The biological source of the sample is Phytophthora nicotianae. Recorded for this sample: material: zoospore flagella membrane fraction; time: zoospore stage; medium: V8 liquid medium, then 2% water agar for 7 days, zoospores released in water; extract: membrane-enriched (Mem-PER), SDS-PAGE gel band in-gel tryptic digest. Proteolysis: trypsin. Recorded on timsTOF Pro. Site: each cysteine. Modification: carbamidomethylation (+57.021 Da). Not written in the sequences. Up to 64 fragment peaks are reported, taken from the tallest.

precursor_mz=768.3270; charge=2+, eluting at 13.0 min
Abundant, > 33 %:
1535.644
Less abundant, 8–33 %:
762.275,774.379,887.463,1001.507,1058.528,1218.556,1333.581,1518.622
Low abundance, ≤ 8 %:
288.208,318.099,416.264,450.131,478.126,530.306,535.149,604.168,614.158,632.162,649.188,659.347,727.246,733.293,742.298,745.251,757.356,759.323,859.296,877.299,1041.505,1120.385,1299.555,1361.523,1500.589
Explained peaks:
288.208,y2 +IR
416.264,y3 +Q
530.306,y4 +N
659.347,y5 +E
774.379,y6 +D
887.463,y7 +L
1001.507,y8 +N
1058.528,y9 +G
1218.556,y10 +C
1333.581,y11 +D
318.099,b3 +SDD
478.126,b4 +C
535.149,b5 +G
649.188,b6 +N
762.275,b7 +L
877.299,b8 +D
1120.385,b10 +EN
1361.523,b12 +QI
757.356,y6-17
1041.505,y9-17
632.162,b6-17
745.251,b7-17
859.296,b8-18
450.131,a4
759.323,prec-18^2
1535.644,prec
Sequence: SDDCGNLDENQIR
How sure: 0.99
Molecular formula: C58H94N20O27S
Mass error: +5.0 ppm
Matched intensity: 84%
Bonds covered: 11 of 12
Measured neutral mass: 1534.639 Da